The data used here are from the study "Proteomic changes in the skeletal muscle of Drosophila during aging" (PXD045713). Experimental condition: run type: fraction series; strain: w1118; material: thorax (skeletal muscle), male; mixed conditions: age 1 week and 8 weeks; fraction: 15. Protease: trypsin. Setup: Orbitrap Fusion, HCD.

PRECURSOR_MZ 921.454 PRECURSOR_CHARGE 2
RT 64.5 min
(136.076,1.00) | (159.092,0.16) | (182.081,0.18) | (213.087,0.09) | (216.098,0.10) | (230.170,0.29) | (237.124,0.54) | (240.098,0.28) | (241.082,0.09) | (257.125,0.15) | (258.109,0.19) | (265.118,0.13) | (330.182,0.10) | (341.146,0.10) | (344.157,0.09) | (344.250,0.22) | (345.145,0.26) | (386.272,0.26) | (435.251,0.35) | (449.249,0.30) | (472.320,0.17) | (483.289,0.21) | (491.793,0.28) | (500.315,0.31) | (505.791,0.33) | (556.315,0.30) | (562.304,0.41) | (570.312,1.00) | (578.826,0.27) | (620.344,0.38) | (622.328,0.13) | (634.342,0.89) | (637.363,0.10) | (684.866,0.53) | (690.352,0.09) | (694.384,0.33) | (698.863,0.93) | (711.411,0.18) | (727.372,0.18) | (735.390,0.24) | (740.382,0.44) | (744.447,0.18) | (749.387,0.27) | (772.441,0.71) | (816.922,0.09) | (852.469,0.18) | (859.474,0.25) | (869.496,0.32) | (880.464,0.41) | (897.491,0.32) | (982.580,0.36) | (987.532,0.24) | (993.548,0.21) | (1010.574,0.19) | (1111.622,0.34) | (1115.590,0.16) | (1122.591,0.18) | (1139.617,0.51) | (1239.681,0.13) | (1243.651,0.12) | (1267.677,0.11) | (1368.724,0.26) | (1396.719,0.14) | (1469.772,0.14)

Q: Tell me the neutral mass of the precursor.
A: In daltons, 1840.893, from (m/z − 1.00728) × 2.

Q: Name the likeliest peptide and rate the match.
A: {"(+229.16)-RNPGGWLEQETYY": "confident"}

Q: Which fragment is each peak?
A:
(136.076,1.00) imm(Y) | (159.092,0.16) imm(W) | (182.081,0.18) y1 | (213.087,0.09) none | (216.098,0.10) none | (230.170,0.29) tag ion | (237.124,0.54) int TY-CO | (240.098,0.28) int EQ-H2O | (241.082,0.09) none | (257.125,0.15) none | (258.109,0.19) int EQ | (265.118,0.13) int TY | (330.182,0.10) none | (341.146,0.10) none | (344.157,0.09) none | (344.250,0.22) none | (345.145,0.26) y2 | (386.272,0.26) b1 | (435.251,0.35) none | (449.249,0.30) b6++ | (472.320,0.17) a2 | (483.289,0.21) b2-NH3 | (491.793,0.28) none | (500.315,0.31) b2 | (505.791,0.33) b7++ | (556.315,0.30) none | (562.304,0.41) none | (570.312,1.00) b8++ | (578.826,0.27) none | (620.344,0.38) none | (622.328,0.13) none | (634.342,0.89) b9++ | (637.363,0.10) b4-NH3 | (684.866,0.53) none | (690.352,0.09) b10-NH3++ | (694.384,0.33) b5-NH3 | (698.863,0.93) b10++ | (711.411,0.18) b5 | (727.372,0.18) none | (735.390,0.24) none | (740.382,0.44) b11-H2O++ | (744.447,0.18) none | (749.387,0.27) b11++ | (772.441,0.71) none | (816.922,0.09) none | (852.469,0.18) none | (859.474,0.25) none | (869.496,0.32) a6 | (880.464,0.41) b6-NH3 | (897.491,0.32) b6 | (982.580,0.36) a7 | (987.532,0.24) none | (993.548,0.21) b7-NH3 | (1010.574,0.19) b7 | (1111.622,0.34) a8 | (1115.590,0.16) none | (1122.591,0.18) b8-NH3 | (1139.617,0.51) b8 | (1239.681,0.13) a9 | (1243.651,0.12) none | (1267.677,0.11) b9 | (1368.724,0.26) a10 | (1396.719,0.14) b10 | (1469.772,0.14) none

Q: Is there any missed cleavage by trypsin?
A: 1 found, after R1.

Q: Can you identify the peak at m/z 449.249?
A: You are looking at b6++ at m/z 449.249, which corresponds to the first 6 residues (RNPGGW), charge 2+.

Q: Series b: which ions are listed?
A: b1, b2, b5, b6, b7, b8, b9, b10 and b11.

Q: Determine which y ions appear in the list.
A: y1 and y2.